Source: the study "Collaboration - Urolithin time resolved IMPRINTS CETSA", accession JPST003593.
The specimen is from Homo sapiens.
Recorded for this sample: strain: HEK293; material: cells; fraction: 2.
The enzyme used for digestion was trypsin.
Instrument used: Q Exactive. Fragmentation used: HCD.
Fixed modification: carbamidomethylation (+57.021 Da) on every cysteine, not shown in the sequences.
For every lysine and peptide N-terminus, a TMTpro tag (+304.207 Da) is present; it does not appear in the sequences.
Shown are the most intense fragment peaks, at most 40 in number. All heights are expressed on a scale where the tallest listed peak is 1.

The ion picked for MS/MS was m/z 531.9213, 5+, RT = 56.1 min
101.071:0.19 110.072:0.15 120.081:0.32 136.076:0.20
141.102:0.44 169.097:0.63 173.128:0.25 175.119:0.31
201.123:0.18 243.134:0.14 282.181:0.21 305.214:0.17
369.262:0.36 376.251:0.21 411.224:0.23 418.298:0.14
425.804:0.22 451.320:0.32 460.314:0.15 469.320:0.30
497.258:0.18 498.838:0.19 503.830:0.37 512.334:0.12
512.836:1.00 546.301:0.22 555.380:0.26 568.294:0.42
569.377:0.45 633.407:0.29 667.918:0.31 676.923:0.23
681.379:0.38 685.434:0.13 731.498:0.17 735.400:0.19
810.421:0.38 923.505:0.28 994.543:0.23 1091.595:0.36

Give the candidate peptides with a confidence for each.
* KISSIQSIVPALEIANAHR (99%)

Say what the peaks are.
101.071  immonium Q
110.072  immonium H
141.102  internal PA-CO
169.097  internal PA
173.128  internal IS-CO
175.119  y1
201.123  internal IS
243.134  internal LE
282.181  internal PAL
305.214  whole tag
369.262  b1++
411.224  internal PALE
425.804  b2++
460.314  b3-H2O++
469.320  b3++
497.258  y4
503.830  b4-H2O++
512.836  b4++
546.301  y10++
568.294  y5
569.377  b5++
633.407  b6++
667.918  b7-H2O++
676.923  b7++
681.379  y6
810.421  y7
923.505  y8
994.543  y9
1091.595  y10

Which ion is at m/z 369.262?
m/z 369.262 is assigned as b1++, that is, the first residue (K), charge 2+.

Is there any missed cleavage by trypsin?
1 altogether: after K1.

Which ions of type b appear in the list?
b1, b2, b3, b4, b5, b6 and b7.

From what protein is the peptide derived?
60 kDa heat shock protein, mitochondrial (HSPD1, P10809), residues 250 to 268.